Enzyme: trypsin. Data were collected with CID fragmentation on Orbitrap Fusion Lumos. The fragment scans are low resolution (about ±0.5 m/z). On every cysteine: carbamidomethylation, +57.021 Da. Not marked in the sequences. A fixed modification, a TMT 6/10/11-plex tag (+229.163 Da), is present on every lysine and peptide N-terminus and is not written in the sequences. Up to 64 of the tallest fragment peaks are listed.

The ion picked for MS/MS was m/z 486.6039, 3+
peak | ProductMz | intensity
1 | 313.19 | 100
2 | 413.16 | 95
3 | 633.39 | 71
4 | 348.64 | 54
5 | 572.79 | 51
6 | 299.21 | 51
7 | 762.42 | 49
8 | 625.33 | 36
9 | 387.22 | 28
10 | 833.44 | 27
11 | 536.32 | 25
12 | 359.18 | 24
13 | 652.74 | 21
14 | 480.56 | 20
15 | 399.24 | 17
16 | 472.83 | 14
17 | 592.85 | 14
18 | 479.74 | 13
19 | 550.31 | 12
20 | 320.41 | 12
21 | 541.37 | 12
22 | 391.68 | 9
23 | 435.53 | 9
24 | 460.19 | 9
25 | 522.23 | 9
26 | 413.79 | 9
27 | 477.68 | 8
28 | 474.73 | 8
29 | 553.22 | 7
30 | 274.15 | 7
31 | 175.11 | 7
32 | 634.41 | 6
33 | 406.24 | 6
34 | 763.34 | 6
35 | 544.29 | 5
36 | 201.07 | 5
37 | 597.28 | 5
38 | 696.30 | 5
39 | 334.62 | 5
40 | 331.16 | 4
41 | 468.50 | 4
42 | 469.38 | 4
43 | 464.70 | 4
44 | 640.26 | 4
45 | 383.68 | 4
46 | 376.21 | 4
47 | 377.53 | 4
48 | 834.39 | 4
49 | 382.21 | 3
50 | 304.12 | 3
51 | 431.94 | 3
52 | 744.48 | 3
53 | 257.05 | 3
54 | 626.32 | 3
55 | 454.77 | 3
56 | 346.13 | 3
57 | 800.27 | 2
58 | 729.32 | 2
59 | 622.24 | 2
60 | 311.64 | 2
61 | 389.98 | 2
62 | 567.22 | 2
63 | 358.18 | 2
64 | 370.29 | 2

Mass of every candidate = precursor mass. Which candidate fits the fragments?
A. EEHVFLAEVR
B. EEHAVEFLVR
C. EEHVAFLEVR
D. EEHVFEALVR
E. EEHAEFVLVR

E
The b and y ion matches total 9 for A, 14 for B, 8 for C, 10 for D and 16 for E.

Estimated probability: 0.99
Fragment assignments: 175.11 = y1 | 274.15 = y2 | 313.19 = b3²⁺ | 331.16 = a1 | 348.64 = b4²⁺ | 359.18 = b1 | 387.22 = y3 | 413.16 = b5²⁺ | 460.19 = a2 | 480.56 = precursor-H2O³⁺ | 536.32 = b7²⁺ | 541.37 = y9-H2O²⁺ | 550.31 = y9²⁺ | 592.85 = b8²⁺ | 597.28 = a3 | 625.33 = b3 | 626.32 = b3 isotope | 633.39 = y5 | 634.41 = y5 isotope | 696.30 = b4 | 762.42 = y6 | 763.34 = y6 isotope | 833.44 = y7 | 834.39 = y7 isotope